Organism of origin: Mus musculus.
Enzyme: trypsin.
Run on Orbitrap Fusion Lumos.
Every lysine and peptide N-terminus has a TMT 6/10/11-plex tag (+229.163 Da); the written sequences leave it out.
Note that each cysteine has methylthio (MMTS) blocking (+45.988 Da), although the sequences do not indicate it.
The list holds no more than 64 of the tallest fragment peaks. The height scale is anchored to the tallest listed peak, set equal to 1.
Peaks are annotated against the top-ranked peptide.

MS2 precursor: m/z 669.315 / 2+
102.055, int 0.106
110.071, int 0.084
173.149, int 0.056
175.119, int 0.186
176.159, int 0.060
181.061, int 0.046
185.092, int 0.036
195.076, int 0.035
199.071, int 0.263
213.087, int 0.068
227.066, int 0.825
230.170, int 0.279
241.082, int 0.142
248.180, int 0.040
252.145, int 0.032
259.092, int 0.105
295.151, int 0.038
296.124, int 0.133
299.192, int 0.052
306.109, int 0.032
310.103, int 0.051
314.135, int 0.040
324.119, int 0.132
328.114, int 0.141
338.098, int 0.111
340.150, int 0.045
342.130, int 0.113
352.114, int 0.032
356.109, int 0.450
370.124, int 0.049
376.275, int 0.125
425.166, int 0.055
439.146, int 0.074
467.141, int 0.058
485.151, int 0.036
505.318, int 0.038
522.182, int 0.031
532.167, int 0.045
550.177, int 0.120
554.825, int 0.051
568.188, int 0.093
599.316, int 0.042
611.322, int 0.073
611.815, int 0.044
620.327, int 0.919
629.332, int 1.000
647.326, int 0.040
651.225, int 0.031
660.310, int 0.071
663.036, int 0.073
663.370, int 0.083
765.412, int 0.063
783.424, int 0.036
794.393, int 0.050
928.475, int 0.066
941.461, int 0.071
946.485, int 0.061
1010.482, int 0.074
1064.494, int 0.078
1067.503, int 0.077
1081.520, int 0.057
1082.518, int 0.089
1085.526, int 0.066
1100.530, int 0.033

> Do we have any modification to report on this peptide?
Modified: yes (phosphorylation on S1).

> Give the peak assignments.
110.071  imm(H)
175.119  y1
230.170  whole tag
295.151  y2-NH3
620.327  parent-H3PO4++
647.326  y5
660.310  parent-H2O++
765.412  b5-H3PO4
794.393  y6
928.475  b6-H3PO4
941.461  y7

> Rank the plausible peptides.
S(+79.97)FFTAYHR
Reliability: high, 99%

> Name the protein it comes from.
Fructosamine-3-kinase (Fn3k, Q9ER35), residues 258 to 265.

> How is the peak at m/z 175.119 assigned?
The peak at m/z 175.119 is y1: the last residue (R), charge 1+.